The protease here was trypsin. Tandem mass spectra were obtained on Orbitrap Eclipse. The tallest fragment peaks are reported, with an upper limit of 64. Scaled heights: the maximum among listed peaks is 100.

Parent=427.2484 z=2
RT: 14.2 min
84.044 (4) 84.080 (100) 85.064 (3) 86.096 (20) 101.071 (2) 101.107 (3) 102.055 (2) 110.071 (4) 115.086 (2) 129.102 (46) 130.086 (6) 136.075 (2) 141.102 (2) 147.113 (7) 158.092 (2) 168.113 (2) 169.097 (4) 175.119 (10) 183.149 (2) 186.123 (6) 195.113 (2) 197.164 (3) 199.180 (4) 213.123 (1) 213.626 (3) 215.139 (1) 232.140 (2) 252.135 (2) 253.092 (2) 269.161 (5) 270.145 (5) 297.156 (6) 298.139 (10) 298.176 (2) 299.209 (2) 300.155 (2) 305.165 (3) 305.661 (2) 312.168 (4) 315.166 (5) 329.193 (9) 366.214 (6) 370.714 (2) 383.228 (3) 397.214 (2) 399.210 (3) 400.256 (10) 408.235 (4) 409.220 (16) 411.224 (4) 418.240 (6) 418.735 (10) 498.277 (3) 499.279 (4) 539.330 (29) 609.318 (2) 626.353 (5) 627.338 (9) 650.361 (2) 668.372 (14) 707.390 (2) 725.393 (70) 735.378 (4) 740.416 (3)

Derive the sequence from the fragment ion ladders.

Given a precursor m/z of 427.2484 and a charge of 2+, the neutral mass equals 852.482 Da.

y series | from C-terminus | start H2O + H+ (19.018):
y1 175.119: +156.101 = R
y2 232.140: +57.021 = G
y3 329.193: +97.053 = P
y5 539.330: +210.137 = perhaps L/I + P (order unknown)
y6 668.372: +129.042 = E
y7 725.393: +57.021 = G
Step from the final y ion to the whole peptide (MH+): 128.10 = K

From a start of one proton (1.007), the b ions read from the N-terminal end:
b2 186.123: +185.116 = perhaps G + K (order unknown)
b3 315.166: +129.043 = E

From these steps alone: KGE<gap 210.137>PGR.

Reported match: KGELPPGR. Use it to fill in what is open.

- LP: calculated 210.137, observed 210.137
Its calculated mass is 852.482 Da, and the precursor gives 852.482.

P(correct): 99%
Peak identities: Imm-E-H2O = 84.044, Imm-K-NH3 = 84.080, Imm-L/I = 86.096, a1 = 101.107, Imm-E = 102.055, y1-NH3 = 158.092, b2-H2O = 168.113, b2-NH3 = 169.097, y1 = 175.119, b2 = 186.123, internal PP = 195.113, y4++ = 213.626, y2 = 232.140, internal PPG = 252.135, b3-H2O = 297.156, b3-NH3 = 298.139, internal GEL = 300.155, y3-NH3 = 312.168, b3 = 315.166, y3 = 329.193, y4-H2O = 408.235, y4-NH3 = 409.220, b4-NH3 = 411.224, parent-H2O++ = 418.240, parent-NH3++ = 418.735, y5 = 539.330, y6-H2O = 650.361, y6 = 668.372, y7 = 725.393